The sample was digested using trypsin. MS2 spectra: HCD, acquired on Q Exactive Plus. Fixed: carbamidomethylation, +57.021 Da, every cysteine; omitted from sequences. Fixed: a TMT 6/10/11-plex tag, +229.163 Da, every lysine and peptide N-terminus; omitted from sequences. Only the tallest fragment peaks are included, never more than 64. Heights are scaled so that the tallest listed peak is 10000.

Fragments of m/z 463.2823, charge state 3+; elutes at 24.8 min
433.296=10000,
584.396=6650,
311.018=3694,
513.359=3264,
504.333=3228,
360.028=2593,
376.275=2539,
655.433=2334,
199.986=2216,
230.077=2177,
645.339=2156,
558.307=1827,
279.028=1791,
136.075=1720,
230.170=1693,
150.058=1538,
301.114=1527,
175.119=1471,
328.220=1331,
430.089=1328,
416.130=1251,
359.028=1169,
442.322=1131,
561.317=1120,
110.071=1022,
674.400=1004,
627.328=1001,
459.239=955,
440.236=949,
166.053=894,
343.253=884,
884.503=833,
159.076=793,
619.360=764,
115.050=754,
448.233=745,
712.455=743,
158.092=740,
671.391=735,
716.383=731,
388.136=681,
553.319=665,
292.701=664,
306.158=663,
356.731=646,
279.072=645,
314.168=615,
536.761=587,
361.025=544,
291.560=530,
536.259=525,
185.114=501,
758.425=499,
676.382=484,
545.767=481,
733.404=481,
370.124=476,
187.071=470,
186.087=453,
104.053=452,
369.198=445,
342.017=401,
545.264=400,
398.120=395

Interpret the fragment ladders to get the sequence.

A precursor at m/z 463.2823 with charge 3+ means a neutral mass of 1386.825 Da.

The y ions, taken from the C-terminus, build up from water plus a proton (19.018):
y1 376.275: +357.257 = K(+229.16)
y2 433.296: +57.021 = G
y3 504.333: +71.037 = A
y4 619.360: +115.027 = D
y5 676.382: +57.022 = G
y6 733.404: +57.022 = G
From the end of the y ladder to the whole peptide (MH+): 654.43 = a gap, not read here

b series from the N-terminal end, starting value H+ (1.007):
b1 343.253: +342.246 = L/I with the terminal +229.16
b2 442.322: +99.069 = V
b3 513.359: +71.037 = A
b4 584.396: +71.037 = A
b5 655.433: +71.037 = A
b6 712.455: +57.022 = G
b8 884.503: +172.048 = a mass that would fit D + G
What remains between the final b ion and the whole peptide (MH+, less water)? 485.32 = a mass that would fit K(+229.16) + Q

The match is the peptide IVAAAGGDAGK. Its calculated mass is 1386.824 Da. The mass differences alone cannot distinguish L from I.

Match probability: 0.99
Peaks accounted for: 186.087 [int(AGG)] | 230.077 [int(GGD)] | 230.170 [whole tag] | 301.114 [int(AGGD)] | 343.253 [b1] | 376.275 [y1] | 433.296 [y2] | 442.322 [b2] | 504.333 [y3] | 513.359 [b3] | 584.396 [b4] | 619.360 [y4] | 655.433 [b5] | 676.382 [y5] | 712.455 [b6] | 716.383 [y6-NH3] | 733.404 [y6] | 884.503 [b8]
Probable second peptide in the scan: NDVIYIAGHR (3+), giving 175.119 [y1] | 369.198 [y3] | 440.236 [y4] | 459.239 [b2] | 553.319 [y5] | 558.307 [b3] | 671.391 [b4]